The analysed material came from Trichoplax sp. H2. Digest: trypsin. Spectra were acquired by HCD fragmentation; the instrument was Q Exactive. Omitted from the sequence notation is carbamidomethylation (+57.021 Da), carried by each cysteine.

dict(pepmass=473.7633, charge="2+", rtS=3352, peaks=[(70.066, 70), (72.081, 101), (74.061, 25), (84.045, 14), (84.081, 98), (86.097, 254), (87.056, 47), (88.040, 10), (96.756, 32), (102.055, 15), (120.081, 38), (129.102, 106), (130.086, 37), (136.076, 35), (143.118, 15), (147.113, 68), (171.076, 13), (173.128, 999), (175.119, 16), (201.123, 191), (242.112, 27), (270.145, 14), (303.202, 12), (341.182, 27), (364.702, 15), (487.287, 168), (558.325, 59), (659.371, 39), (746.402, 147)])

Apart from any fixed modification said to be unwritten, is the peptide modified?
No, there is none to report.

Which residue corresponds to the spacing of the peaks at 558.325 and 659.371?
Here the gap is 101.046, a match for threonine (T) with its residue mass of 101.048.

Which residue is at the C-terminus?
Lysine, written K.

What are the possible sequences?
SLSTAPSGVK
How sure: 0.99

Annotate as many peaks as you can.
70.066: immonium P, 72.081: immonium V, 74.061: immonium T, 84.081: immonium K-NH3, 86.097: immonium L/I, 129.102: y1-H2O, 130.086: y1-NH3, 147.113: y1, 173.128: a2, 201.123: b2, 242.112: internal PSG, 270.145: b3-H2O, 303.202: y3, 341.182: internal PSGV, 364.702: y8-H2O²⁺, 487.287: y5, 558.325: y6, 659.371: y7, 746.402: y8

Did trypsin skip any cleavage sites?
No.

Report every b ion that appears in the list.
b2.

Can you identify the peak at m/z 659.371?
The signal at m/z 659.371 corresponds to y7, namely the last 7 residues (TAPSGVK), charge 1+.

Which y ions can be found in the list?
y1, y3, y5, y6, y7 and y8.